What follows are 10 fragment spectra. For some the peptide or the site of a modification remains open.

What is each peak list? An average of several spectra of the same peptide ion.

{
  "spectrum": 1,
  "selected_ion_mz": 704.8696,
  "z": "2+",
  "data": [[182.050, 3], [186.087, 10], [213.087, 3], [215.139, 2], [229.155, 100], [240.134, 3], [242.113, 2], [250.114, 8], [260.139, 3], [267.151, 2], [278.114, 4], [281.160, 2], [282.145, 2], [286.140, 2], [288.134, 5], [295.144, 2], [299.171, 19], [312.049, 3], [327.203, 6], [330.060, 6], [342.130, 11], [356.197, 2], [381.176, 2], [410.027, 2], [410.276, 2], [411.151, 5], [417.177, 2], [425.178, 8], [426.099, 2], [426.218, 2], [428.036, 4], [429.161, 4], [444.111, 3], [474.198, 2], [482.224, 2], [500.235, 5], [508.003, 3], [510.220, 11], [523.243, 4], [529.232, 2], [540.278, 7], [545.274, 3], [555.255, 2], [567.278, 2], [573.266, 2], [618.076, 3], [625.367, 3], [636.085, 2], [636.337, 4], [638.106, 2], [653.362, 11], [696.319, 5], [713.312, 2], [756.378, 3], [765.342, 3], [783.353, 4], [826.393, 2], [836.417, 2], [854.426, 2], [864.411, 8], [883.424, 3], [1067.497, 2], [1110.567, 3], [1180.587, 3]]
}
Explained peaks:
229.155: y2
756.378: y7
1110.567: y11
186.087: b2
299.171: b3
540.278: b6
653.362: b7
1180.587: b12
281.160: b3-H2O
282.145: b3-NH3
636.337: b7-NH3
625.367: a7
213.087: int PD
242.113: int PSG
342.130: int PDE
429.161: int PDES
567.278: int PSGIPD
Proposed sequence: NAIPSGIPDESVPL (high, 90%)

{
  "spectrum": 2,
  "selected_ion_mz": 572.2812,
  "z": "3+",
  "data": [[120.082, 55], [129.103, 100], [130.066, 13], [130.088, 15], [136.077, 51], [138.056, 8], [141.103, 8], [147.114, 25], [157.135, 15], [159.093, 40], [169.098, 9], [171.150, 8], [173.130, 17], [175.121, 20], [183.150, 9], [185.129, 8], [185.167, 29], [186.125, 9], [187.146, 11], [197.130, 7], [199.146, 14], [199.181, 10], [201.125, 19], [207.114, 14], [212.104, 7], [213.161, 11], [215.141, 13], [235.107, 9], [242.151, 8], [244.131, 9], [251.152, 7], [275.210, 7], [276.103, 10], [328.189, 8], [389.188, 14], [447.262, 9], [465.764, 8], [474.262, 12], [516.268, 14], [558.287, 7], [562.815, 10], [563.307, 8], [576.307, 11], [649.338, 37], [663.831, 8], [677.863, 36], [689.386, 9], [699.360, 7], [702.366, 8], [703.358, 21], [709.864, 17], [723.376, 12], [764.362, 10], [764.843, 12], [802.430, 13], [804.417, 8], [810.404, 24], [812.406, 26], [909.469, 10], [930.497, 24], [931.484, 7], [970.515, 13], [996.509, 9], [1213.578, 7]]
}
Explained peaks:
147.114: y1
275.210: y2
649.338: y6
812.406: y7
1213.578: y11
663.831: y12++
276.103: b2
389.188: b3
129.103: y1-H2O
130.088: y1-NH3
212.104: b2-CH4SO
699.360: b7-H2O
136.077: imm(Y)
159.093: imm(W)
Proposed sequence: M[Oxidation]QLIGGTWYGGEMKK (very high, 99%)

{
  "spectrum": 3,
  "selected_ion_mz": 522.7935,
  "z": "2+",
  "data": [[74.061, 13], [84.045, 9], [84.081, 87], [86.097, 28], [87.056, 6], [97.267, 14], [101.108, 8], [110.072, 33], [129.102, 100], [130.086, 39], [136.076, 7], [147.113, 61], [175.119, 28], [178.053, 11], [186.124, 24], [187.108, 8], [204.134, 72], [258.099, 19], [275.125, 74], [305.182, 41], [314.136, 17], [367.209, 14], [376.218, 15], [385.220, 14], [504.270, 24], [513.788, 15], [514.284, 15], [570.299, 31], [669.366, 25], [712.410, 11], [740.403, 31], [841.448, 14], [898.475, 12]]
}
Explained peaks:
147.113: y1
204.134: y2
305.182: y3
376.218: y4
570.299: b5
669.366: b6
740.403: b7
841.448: b8
898.475: b9
129.102: y1-H2O
130.086: y1-NH3
186.124: y2-H2O
187.108: y2-NH3
87.056: a1
712.410: a7
513.788: precursor-H2O++
514.284: precursor-NH3++
74.061: imm(T)
84.045: imm(E-H2O)
84.081: imm(K-NH3)
86.097: imm(L/I)
101.108: imm(K)
Proposed sequence: NRGIEVATGK (very high, 99%)

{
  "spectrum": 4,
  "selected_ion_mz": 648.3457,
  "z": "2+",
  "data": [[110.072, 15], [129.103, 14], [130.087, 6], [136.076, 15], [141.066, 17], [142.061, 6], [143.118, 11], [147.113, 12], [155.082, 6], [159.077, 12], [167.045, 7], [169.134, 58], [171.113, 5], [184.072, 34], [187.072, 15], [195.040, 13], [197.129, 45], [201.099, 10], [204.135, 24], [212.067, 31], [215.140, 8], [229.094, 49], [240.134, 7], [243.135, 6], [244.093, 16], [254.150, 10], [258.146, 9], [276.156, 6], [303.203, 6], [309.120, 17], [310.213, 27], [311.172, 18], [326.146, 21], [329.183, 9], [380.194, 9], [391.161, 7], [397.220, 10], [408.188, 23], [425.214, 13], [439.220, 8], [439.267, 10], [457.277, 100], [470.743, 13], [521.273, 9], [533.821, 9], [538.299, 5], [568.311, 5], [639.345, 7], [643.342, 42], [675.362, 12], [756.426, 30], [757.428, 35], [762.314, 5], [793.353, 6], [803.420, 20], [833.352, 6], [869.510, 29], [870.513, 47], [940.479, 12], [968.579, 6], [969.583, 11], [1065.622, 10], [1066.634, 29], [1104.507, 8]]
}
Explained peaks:
147.113: y1
204.135: y2
303.203: y3
457.277: y5
643.342: y7
756.426: y8
869.510: y9
968.579: y10
1065.622: y11
129.103: y1-H2O
130.087: y1-NH3
568.311: y6-H2O
639.345: precursor-H2O++
254.150: int PGV
310.213: int PVL
311.172: int PGVG
Proposed sequence: N[Deamidated]N[Deamidated]PVLIGEPGVGK (very high, 99%)

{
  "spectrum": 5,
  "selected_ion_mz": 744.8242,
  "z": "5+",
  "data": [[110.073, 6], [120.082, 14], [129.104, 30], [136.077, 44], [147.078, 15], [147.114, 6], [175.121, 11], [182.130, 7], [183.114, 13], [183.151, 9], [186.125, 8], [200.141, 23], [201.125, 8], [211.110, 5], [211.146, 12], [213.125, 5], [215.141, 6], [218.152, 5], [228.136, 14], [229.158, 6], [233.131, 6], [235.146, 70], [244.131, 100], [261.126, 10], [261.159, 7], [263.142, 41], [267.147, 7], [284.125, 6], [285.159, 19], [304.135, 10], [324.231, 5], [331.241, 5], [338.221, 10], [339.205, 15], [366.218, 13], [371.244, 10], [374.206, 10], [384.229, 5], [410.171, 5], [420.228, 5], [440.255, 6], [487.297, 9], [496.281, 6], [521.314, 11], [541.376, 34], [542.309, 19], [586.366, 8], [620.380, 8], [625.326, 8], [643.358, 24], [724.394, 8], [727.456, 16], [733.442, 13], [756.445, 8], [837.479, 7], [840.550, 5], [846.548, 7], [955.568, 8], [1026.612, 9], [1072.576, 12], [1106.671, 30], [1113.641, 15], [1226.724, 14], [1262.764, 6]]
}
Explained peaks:
147.114: y1
218.152: y2
331.241: y3
541.376: y5
727.456: y6
840.550: y7
955.568: y8
1026.612: y9
1113.641: y10
1226.724: y11
1106.671: y20++
129.104: y1-H2O
200.141: y2-H2O
201.125: y2-NH3
324.231: int PLL
136.077: imm(Y)
Proposed sequence: MVGVVEKPKADVAPSNLAIVGRYVLSADIWPLLAK (high, 90%)

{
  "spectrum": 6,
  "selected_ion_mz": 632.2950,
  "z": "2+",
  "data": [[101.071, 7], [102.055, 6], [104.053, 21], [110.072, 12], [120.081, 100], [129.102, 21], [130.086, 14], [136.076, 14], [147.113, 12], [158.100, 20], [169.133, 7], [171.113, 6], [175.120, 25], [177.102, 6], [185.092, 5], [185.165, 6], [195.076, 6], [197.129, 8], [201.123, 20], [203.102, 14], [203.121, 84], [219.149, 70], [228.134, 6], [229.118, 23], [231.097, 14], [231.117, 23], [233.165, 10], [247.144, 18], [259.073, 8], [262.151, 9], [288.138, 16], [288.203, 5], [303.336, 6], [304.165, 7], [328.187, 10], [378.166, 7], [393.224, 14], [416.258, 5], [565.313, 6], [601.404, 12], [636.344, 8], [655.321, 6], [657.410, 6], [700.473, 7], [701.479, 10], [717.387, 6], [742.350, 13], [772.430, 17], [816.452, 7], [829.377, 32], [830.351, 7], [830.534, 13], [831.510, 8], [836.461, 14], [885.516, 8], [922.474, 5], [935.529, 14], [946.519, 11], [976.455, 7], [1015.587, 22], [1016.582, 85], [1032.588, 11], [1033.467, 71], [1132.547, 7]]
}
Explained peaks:
175.120: y1
393.224: y3
655.321: y5
742.350: y6
829.377: y7
976.455: y8
1033.467: y9
1132.547: y10
231.117: b2
288.138: b3
203.121: a2
304.165: int VGF
104.053: imm(M)
120.081: imm(F)
Proposed sequence: MVGFSSFDFAR (very high, 99%)

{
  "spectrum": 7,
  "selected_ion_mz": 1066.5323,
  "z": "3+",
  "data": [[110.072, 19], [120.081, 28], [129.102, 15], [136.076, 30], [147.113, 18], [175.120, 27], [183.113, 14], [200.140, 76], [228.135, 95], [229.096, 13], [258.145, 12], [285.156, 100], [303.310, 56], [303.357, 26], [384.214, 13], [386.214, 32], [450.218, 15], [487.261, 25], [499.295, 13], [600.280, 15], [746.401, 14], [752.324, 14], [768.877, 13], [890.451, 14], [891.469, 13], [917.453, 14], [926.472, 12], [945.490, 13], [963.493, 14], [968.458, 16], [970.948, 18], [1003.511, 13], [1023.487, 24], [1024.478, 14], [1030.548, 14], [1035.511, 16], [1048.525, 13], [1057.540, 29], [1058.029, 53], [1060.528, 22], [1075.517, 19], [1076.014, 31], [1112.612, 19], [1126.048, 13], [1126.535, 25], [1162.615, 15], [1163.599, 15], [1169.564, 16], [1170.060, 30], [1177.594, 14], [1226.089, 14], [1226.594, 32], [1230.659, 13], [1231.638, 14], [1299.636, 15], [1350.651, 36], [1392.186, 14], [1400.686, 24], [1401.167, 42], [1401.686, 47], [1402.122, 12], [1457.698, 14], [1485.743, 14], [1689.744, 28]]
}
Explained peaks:
147.113: y1
450.218: y4
752.324: y7
1023.487: y10
1689.744: y16
1075.517: y20++
1126.048: y21++
1169.564: y22++
1226.089: y23++
1299.636: y24++
1400.686: y26++
1485.743: y28++
228.135: b2
285.156: b3
499.295: b5
129.102: y1-H2O
258.145: y2-H2O
1392.186: y26-NH3++
1030.548: b10-H2O
746.401: b14-NH3++
200.140: a2
1060.528: precursor-H2O+++
110.072: imm(H)
120.081: imm(F)
136.076: imm(Y)
1024.478: y10 isotope
1076.014: y20++ isotope
1126.535: y21++ isotope
1170.060: y22++ isotope
1226.594: y23++ isotope
1401.167: y26++ isotope
1401.686: y26++ 2nd isotope
Proposed sequence: NLGITTFLSTPIHLPDGSFYGTLC[Carbamidomethyl]AASSEK (high, 90%)

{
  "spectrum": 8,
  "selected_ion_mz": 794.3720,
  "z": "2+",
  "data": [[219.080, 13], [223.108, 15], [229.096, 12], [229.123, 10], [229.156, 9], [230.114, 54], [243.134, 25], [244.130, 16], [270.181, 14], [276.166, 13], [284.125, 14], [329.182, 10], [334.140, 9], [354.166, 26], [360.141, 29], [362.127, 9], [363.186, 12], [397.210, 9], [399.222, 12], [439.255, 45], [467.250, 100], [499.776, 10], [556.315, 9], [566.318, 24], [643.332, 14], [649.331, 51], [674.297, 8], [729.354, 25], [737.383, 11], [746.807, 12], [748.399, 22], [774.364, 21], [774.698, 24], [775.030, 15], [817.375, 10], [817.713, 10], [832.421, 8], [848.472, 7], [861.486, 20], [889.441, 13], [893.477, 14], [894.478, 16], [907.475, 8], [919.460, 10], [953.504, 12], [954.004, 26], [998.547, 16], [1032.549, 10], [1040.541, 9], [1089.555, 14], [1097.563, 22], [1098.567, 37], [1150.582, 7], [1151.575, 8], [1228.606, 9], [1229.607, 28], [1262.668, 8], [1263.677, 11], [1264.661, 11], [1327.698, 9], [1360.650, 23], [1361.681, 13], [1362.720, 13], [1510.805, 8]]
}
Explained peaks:
363.186: y3
737.383: y6
893.477: y8
1040.541: y9
1097.563: y10
1228.606: y11
360.141: b3
244.130: y2-H2O
Proposed sequence: MPMMGFGVFQVTDK (high, 90%)

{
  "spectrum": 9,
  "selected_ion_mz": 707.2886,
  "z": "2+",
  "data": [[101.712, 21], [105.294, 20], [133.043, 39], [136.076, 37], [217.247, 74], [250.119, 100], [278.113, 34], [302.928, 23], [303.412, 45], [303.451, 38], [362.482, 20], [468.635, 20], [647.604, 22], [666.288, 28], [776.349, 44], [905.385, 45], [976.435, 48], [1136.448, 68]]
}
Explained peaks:
776.349: y8
905.385: y9
976.435: y10
1136.448: y11
278.113: b2
250.119: a2
133.043: imm(C(cam))
136.076: imm(Y)
Proposed sequence: NYC[Carbamidomethyl]AESNGNAADK (high, 90%)

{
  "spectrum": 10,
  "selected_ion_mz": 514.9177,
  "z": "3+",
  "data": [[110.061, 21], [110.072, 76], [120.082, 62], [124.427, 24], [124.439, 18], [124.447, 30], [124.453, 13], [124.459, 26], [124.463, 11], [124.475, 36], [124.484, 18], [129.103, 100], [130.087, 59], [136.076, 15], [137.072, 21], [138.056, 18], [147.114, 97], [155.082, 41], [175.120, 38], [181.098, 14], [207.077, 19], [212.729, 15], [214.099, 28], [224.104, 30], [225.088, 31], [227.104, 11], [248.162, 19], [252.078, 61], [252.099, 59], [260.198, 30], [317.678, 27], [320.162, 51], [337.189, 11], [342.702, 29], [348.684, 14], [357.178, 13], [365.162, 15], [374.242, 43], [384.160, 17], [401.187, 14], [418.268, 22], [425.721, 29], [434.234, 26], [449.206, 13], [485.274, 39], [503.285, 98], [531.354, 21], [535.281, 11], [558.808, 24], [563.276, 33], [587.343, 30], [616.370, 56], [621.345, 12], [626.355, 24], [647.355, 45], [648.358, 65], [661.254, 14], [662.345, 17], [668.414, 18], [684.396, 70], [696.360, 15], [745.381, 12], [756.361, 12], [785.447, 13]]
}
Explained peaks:
147.114: y1
248.162: y2
418.268: y4
531.354: y5
668.414: y6
558.808: y10++
129.103: y1-H2O
130.087: y1-NH3
110.072: imm(H)
120.082: imm(F)
Proposed sequence: MS[Phospho]KSDVFHLGLTK (moderate, 80%); or MSKS[Phospho]DVFHLGLTK (very low, 15%)
The peaks do not settle the modification site.

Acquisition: Derived from Escherichia coli. Fragmentation mode: HCD.